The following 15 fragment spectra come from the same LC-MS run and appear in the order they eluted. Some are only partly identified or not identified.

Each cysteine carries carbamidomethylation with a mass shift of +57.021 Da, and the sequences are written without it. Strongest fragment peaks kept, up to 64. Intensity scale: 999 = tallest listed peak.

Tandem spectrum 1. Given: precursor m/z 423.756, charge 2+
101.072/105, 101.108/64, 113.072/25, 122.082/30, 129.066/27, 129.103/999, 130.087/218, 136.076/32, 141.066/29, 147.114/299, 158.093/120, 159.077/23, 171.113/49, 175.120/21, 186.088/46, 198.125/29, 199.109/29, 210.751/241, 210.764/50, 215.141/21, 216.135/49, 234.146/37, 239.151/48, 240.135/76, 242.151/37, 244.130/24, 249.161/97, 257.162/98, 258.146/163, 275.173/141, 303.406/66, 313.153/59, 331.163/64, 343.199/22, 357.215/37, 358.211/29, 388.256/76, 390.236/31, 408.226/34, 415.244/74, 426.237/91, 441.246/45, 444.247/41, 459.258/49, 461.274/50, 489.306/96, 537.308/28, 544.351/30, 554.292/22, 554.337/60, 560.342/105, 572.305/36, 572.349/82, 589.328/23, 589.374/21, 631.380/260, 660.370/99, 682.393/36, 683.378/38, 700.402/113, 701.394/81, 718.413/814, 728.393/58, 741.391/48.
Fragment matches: 147.114 is y1, 589.374 is y5, 718.413 is y6, 258.146 is b2, 572.305 is b5, 700.402 is b6, 129.103 is y1-18, 130.087 is y1-17, 459.258 is y4-17, 572.349 is y5-17, 240.135 is b2-18, 554.292 is b5-18, 682.393 is b6-18, 683.378 is b6-17, 101.108 is a1, 415.244 is p-17(2+)
ID: KELNSKK
How sure: 0.65
Other contenders: nothing close

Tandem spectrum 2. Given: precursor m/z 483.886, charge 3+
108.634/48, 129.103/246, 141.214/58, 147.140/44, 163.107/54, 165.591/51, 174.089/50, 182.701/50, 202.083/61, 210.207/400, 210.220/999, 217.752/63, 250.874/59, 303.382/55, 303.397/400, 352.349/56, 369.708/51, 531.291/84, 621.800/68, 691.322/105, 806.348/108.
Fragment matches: 531.291 is y5, 691.322 is y6, 806.348 is y7, 202.083 is b2, 165.591 is y3-17(2+), 174.089 is a2
ID: NSDAAGKDCPSTAR
How sure: 0.90
Other contenders: nothing close
Elemental formula: C55H92N20O24S
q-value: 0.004
Protein: UDP-N-acetylglucosamine diphosphorylase (mmy, Q8IGT8)
Protein's organism: Drosophila melanogaster

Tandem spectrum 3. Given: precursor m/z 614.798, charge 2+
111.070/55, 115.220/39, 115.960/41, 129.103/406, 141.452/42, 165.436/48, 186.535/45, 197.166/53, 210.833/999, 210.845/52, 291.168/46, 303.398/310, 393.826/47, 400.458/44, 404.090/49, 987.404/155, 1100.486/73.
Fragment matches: none
ID: none found

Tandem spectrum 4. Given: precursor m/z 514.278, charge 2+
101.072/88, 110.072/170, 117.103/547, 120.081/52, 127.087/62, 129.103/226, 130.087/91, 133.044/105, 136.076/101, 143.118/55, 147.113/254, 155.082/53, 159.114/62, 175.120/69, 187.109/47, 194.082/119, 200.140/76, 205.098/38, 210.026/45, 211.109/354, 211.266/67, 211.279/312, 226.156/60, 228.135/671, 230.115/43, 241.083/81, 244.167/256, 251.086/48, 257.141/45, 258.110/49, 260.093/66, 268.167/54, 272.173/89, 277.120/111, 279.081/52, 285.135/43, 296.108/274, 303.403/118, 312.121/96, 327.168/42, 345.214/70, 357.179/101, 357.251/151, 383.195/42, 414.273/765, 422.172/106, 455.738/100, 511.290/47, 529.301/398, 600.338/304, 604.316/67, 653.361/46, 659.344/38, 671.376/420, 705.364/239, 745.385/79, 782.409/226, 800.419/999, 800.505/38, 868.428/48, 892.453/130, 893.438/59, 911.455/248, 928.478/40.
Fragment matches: none
ID: unknown

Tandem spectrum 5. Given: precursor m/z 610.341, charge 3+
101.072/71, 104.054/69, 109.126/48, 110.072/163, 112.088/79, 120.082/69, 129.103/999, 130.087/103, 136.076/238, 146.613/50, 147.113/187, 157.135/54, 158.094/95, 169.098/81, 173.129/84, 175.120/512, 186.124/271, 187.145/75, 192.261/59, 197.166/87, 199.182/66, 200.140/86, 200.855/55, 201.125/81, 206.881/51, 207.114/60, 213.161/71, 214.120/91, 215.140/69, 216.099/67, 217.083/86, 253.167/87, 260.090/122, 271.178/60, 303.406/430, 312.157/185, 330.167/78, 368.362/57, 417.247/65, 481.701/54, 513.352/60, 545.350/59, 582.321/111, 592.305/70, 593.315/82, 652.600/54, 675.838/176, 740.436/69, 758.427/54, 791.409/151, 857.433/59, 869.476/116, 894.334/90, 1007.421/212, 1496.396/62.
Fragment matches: none
ID: no confident match

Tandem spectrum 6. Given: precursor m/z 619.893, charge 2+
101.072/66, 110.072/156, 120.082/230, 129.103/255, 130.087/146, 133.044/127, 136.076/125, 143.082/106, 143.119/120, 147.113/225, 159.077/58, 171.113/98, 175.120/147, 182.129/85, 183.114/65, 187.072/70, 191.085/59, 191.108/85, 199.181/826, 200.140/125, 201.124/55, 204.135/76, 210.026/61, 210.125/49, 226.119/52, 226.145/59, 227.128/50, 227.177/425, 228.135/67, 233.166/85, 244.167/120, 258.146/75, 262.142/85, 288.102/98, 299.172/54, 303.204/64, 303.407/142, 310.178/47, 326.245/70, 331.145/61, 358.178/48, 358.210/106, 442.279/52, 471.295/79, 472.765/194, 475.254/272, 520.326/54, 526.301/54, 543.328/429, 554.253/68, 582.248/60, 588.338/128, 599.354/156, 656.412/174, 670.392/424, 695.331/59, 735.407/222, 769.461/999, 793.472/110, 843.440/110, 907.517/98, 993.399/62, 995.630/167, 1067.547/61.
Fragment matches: none
ID: no peptide assigned

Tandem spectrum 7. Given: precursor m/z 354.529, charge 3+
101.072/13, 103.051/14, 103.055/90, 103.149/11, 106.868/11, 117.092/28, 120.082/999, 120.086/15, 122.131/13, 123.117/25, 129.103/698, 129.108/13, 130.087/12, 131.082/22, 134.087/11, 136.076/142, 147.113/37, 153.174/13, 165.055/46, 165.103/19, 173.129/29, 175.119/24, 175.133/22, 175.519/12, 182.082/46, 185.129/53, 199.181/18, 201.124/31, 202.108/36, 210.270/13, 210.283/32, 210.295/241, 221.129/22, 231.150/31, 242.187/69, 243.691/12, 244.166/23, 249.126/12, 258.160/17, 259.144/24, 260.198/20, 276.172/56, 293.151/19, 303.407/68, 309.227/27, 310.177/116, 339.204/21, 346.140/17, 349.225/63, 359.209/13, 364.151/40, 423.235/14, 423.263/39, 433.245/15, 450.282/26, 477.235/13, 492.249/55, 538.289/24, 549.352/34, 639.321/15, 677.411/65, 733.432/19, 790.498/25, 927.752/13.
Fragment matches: 182.082 is y1, 310.177 is y2, 423.263 is y3, 538.289 is y4, 276.172 is b2, 639.321 is b5, 293.151 is y2-17, 258.160 is b2-18, 259.144 is b2-17, 346.140 is internal FTD-18, 364.151 is internal FTD, 477.235 is internal FTDL, 492.249 is internal KFTD, 120.082 is Imm-F, 136.076 is Imm-Y
ID: FKFTDLKY
How sure: 0.95
Other contenders: nothing close
Elemental formula: C53H76N10O13
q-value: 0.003
Protein: Probable cytochrome P450 12c1, mitochondrial (Cyp12c1, Q9VVR9)
Protein's organism: Drosophila melanogaster

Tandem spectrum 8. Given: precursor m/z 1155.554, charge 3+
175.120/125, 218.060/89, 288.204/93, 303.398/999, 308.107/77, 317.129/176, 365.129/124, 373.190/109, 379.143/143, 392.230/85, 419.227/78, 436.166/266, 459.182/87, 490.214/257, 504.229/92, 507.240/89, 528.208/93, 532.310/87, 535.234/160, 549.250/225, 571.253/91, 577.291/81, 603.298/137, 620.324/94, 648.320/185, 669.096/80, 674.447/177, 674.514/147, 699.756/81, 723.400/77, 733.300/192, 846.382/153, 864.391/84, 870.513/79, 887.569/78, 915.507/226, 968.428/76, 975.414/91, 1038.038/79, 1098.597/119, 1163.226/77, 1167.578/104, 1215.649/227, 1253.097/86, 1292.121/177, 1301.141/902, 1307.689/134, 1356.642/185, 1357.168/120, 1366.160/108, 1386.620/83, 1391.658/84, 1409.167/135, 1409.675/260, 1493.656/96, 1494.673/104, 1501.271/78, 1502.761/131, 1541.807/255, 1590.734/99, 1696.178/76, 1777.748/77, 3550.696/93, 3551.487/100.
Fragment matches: 419.227 is y4, 532.310 is y5, 915.507 is y8, 1215.649 is y11, 1502.761 is y14, 1301.141 is y27(2+), 1409.167 is y29(2+), 317.129 is b3, 535.234 is b5, 648.320 is b6, 864.391 is b8, 1292.121 is y27-18(2+), 1356.642 is y28-18(2+), 846.382 is b8-18, 507.240 is a5, 620.324 is a6, 365.129 is internal GCF, 379.143 is internal CFA, 436.166 is internal GCFA, 528.208 is internal PGNGSD, 1409.675 is y29(2+) 13C
ID: VGCFALSEPGNGSDAGAASTIATDKGDHFVLNGTK
How sure: 0.90
Other contenders: nothing close
Elemental formula: C147H230N42O53S
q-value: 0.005
Protein: Short-chain specific acyl-CoA dehydrogenase, mitochondrial (Arc42, Q9VDT1)
Protein's organism: Drosophila melanogaster

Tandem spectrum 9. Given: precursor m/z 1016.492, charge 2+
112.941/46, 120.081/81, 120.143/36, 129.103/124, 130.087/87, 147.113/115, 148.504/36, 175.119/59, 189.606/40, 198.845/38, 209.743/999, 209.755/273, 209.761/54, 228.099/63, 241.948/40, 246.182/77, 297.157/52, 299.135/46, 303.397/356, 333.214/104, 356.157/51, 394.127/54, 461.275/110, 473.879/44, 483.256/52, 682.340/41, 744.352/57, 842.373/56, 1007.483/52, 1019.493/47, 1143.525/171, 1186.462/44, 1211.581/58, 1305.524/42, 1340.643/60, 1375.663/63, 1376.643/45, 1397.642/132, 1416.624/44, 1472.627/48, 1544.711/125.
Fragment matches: none
ID: unassigned

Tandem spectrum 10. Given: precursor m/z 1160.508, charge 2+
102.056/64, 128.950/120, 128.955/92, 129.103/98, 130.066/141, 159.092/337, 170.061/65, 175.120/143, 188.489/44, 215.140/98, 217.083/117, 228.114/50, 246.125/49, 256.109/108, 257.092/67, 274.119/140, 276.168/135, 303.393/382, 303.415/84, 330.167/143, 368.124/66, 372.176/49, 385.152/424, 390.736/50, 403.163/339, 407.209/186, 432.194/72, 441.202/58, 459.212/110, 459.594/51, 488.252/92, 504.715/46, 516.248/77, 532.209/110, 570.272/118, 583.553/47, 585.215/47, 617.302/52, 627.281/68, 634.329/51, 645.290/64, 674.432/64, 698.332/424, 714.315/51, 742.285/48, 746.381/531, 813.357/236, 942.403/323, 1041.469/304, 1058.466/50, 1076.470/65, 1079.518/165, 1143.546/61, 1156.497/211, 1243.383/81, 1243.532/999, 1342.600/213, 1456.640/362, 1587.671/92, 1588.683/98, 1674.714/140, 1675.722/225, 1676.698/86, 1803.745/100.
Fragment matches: none
ID: unidentified

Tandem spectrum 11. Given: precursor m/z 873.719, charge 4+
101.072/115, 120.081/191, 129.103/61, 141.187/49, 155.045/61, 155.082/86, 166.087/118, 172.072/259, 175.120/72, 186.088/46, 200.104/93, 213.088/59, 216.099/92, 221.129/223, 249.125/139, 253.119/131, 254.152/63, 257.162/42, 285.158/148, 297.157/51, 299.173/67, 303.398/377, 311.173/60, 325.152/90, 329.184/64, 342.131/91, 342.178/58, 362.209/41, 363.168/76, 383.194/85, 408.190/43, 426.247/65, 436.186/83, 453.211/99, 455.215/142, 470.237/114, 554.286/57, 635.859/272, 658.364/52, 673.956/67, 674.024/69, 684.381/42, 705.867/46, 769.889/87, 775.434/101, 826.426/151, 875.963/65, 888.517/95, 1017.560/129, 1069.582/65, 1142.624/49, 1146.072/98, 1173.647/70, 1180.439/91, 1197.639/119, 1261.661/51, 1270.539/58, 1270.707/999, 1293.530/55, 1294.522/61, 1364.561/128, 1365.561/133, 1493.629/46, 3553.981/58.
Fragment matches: none
ID: none found

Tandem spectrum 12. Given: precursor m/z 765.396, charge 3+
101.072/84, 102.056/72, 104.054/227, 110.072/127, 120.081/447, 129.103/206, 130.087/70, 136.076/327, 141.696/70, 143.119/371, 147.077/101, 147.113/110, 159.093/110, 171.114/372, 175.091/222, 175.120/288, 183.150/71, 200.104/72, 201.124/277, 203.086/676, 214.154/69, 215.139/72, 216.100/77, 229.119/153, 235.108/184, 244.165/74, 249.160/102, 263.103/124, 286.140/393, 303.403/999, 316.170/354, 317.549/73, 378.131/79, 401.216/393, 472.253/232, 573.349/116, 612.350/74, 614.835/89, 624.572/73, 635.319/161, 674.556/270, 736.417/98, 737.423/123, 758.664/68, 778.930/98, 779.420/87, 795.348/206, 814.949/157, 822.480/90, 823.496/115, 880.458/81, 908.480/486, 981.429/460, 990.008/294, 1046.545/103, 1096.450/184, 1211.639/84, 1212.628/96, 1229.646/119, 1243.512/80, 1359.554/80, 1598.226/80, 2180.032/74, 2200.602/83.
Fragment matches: 175.120 is y1, 614.835 is y11(2+), 778.930 is y14(2+), 908.480 is y17(2+), 990.008 is y18(2+), 1046.545 is y19(2+), 203.086 is b2, 316.170 is b3, 1211.639 is y11-17, 175.091 is a2, 286.140 is internal GEV, 101.072 is Imm-Q, 102.056 is Imm-E, 104.054 is Imm-M, 136.076 is Imm-Y
ID: MALYGMAQSIPDRSVIGEVTR
How sure: 0.90
Other contenders: nothing close
Elemental formula: C98H164N28O31S2
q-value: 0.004
Protein: Sphingosine-1-phosphate lyase (Sply, Q9V7Y2)
Protein's organism: Drosophila melanogaster

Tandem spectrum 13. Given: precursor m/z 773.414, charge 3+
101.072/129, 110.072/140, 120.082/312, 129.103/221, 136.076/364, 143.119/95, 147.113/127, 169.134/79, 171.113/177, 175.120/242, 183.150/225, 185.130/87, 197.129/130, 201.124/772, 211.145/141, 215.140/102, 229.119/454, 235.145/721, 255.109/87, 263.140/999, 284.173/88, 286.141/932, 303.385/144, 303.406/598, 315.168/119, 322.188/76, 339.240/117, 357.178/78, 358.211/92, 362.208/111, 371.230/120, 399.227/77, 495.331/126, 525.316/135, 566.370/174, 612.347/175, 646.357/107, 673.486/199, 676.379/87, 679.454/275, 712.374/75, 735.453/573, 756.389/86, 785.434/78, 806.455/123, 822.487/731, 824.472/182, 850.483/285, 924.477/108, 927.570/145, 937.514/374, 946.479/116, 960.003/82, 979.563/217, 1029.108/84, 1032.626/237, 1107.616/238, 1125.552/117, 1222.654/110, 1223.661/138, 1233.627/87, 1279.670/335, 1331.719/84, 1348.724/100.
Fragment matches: none
ID: not identified

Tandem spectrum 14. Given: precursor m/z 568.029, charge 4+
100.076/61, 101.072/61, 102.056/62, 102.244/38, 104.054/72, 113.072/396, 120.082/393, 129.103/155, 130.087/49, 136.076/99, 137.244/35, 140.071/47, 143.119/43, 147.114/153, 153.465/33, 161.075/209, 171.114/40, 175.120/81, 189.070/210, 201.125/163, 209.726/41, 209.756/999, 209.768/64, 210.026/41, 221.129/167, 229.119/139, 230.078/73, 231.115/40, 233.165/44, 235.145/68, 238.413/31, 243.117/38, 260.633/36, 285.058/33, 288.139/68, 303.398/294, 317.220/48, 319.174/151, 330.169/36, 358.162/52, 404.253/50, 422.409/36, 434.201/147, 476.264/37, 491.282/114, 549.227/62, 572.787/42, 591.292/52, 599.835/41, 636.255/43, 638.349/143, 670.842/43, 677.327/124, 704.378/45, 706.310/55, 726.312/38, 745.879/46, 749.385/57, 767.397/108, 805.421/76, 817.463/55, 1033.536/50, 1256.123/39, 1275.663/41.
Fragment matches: none
ID: none found

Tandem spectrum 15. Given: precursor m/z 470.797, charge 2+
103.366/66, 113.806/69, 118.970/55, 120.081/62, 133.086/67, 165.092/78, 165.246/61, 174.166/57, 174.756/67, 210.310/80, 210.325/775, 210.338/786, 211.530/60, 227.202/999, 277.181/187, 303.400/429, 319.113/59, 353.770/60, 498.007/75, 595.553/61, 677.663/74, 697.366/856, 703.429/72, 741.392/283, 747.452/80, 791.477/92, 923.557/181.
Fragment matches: none
ID: unknown

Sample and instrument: The biological material was derived from Drosophila melanogaster. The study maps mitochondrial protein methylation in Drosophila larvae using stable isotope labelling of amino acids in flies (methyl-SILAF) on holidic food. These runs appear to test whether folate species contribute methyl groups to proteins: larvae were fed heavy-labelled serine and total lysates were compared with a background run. The proteins had been digested by trypsin. Ion dissociation was performed by HCD.